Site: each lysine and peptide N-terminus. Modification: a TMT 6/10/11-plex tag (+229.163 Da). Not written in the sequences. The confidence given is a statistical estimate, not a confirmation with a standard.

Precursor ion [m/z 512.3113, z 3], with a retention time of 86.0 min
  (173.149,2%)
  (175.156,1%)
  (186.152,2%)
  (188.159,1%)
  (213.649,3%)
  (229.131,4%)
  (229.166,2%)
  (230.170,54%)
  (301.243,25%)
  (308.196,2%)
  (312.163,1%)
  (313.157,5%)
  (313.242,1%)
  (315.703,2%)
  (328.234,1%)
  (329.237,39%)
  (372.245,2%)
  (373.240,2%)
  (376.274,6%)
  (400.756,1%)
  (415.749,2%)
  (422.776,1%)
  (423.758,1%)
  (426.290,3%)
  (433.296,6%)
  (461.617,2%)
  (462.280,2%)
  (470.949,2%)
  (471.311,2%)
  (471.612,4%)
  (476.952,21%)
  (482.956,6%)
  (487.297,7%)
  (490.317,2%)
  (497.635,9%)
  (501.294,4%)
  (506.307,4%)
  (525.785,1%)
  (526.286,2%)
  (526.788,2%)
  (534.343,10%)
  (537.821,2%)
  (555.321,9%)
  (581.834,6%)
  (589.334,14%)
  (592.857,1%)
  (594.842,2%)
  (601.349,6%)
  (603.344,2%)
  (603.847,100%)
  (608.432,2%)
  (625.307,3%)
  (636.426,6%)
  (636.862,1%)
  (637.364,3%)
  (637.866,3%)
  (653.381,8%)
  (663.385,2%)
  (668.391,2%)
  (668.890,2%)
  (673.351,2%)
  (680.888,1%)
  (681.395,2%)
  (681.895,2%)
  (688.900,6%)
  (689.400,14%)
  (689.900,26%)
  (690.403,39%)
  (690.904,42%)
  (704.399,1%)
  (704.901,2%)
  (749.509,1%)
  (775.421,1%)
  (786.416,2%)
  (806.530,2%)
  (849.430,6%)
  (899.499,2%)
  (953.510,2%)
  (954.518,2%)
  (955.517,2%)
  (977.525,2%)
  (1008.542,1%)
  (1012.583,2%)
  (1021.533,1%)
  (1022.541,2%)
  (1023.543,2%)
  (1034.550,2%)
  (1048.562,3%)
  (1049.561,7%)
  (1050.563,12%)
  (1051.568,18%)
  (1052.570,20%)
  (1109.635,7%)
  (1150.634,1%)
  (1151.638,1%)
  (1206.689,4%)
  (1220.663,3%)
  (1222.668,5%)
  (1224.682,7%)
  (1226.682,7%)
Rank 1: VQALEELFK
Estimated confidence: uncertain
Ions assigned: 603.847 [y8^2]; 230.170 [intact tag]; 329.237 [b1]; 301.243 [a1]; 376.274 [y1]; 636.426 [y3]; 1206.689 [y8]; 506.307 [precursor-18^3]; 899.499 [b6]; 594.842 [y8-18^2]; 1012.583 [b7]

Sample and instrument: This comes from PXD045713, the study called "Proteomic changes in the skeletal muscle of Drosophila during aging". Sample organism: Drosophila melanogaster. Experimental condition: run type: fraction series; strain: w1118; material: thorax (skeletal muscle), male; mixed conditions: age 1 week and 8 weeks; fraction: 4. Protein cleavage by trypsin. Tandem mass spectra were obtained on Orbitrap Fusion by means of HCD fragmentation.